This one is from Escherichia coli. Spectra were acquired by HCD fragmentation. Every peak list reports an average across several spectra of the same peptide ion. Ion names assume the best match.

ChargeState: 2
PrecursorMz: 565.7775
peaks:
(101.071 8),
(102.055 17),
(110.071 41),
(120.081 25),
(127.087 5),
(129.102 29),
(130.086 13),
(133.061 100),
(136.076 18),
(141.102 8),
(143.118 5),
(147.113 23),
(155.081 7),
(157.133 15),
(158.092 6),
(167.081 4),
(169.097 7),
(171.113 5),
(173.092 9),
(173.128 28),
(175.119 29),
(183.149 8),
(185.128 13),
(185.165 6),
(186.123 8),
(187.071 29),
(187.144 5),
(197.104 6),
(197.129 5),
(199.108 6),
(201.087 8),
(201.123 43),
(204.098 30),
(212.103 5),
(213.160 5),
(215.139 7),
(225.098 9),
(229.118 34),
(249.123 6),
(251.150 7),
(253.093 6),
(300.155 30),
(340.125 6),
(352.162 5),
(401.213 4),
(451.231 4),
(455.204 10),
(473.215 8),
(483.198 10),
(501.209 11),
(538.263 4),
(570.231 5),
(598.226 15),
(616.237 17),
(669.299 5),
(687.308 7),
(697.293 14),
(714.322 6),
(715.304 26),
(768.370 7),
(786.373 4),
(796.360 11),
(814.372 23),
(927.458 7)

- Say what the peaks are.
  a1	102.055
H immonium	110.071
F immonium	120.081
y1	133.061
int(LA-CO)	157.133
int(LA)	185.128
int(VL-CO)	185.165
y2-NH3	187.071
int(SH-CO)	197.104
y2	204.098
int(VL)	213.160
int(SH)	225.098
a2	249.123
int(HN[+0.9840])	253.093
y3-NH3	300.155
int(SHN[+0.9840])	340.125
int(HN[+0.9840]V)	352.162
int(HN[+0.9840]VV)	451.231
a4	473.215
b4-H2O	483.198
b4	501.209
b5-H2O	598.226
b5	616.237
a6	687.308
b6-H2O	697.293
b6	715.304
a7	786.373
b7-H2O	796.360
b7	814.372
b8	927.458

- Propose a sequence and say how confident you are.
  1. EFSHN[+0.9840]VVLAN | very strong, 99%

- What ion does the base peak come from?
  The m/z 133.061 peak is y1, meaning the last residue (N), charge 1+.

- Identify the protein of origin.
  Aspartate carbamoyltransferase regulatory chain (pyrI, P0A7F3), residues 144 to 153.

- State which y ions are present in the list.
  y1 and y2.

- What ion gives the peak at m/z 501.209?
  At m/z 501.209 the ion is b4, which denotes the first 4 residues (EFSH), charge 1+.